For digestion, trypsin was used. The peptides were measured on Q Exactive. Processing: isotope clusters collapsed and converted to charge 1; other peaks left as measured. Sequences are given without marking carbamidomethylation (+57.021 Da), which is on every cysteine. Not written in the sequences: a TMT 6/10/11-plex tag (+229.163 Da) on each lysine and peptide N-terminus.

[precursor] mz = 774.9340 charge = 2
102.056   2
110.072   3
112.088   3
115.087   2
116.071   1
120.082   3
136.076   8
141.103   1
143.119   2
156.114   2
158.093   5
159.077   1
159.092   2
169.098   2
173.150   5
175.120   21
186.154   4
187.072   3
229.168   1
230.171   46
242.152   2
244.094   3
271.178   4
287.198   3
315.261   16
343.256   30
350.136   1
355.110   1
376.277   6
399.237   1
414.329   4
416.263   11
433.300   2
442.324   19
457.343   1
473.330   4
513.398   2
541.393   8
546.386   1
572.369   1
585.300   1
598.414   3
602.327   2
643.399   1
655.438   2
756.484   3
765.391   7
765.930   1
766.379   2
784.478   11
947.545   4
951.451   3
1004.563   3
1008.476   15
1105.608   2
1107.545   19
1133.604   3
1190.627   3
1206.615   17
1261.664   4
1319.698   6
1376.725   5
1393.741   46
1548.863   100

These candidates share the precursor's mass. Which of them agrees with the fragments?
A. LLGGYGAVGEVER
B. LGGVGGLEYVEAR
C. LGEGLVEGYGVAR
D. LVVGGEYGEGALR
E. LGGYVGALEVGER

Chosen: D (LVVGGEYGEGALR). Count the b and y ions that match: 3 for A, 4 for B, 3 for C, 19 for D and 3 for E.

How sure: 99%
Peak identities:
mz,ion
102.06,E immonium
112.09,R-NH3 immonium
136.08,Y immonium
158.09,y1-NH3
159.08,int. GE-CO
175.12,y1
187.07,int. GE
230.17,intact tag
242.15,int. GAL
244.09,int. GGE
271.18,y2-NH3
315.26,a1
343.26,b1
350.14,int. GEY
399.24,y4-NH3
414.33,a2
416.26,y4
442.32,b2
513.40,a3
541.39,b3
585.30,y6-NH3
598.41,b4
602.33,y6
655.44,b5
756.48,a6
765.39,y7
765.93,p-H2O++
784.48,b6
947.55,b7
951.45,y9
1004.56,b8
1008.48,y10
1105.61,a9
1107.55,y11
1133.60,b9
1190.63,b10
1206.62,y12
1261.66,b11
1548.86,p